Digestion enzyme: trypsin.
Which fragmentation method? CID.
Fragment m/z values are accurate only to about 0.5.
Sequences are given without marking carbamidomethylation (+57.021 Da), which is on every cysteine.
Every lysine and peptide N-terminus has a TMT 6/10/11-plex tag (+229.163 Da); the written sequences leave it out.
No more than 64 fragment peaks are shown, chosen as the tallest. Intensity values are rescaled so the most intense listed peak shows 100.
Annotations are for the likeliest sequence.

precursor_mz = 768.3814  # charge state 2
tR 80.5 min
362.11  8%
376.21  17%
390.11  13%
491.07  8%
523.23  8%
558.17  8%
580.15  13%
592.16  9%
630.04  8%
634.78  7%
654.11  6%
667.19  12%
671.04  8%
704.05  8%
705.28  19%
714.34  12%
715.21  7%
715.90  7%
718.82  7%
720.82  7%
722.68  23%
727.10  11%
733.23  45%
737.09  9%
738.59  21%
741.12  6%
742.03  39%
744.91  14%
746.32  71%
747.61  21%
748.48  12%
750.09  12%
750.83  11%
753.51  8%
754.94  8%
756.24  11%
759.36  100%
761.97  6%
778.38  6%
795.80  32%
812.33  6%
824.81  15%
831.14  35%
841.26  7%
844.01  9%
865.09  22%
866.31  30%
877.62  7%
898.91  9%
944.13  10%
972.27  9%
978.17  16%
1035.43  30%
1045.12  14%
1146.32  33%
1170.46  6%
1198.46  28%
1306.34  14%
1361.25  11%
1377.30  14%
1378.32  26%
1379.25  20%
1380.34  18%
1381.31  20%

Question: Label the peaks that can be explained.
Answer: 362.11: a1, 390.11: b1, 491.07: b2, 523.23: y8(2+), 558.17: y4, 592.16: b3, 654.11: y5-NH3, 671.04: y5, 705.28: b4, 759.36: precursor-H2O(2+), 831.14: y6, 865.09: b5, 944.13: y7, 978.17: b6, 1035.43: b7, 1045.12: y8, 1146.32: y9, 1170.46: a8, 1198.46: b8, 1361.25: b9

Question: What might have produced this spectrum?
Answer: {"CTTLCLGYYR": "99%"}

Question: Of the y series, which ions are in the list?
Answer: y4, y5, y6, y7, y8 and y9.

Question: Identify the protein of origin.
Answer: Mineralization regulator ANKH (Ankh, Q9JHZ2), residues 205 to 214; the same sequence is also encoded elsewhere (other genes: 1).

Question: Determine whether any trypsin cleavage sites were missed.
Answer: Missed sites: 0.

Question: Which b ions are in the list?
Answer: b1, b2, b3, b4, b5, b6, b7, b8 and b9.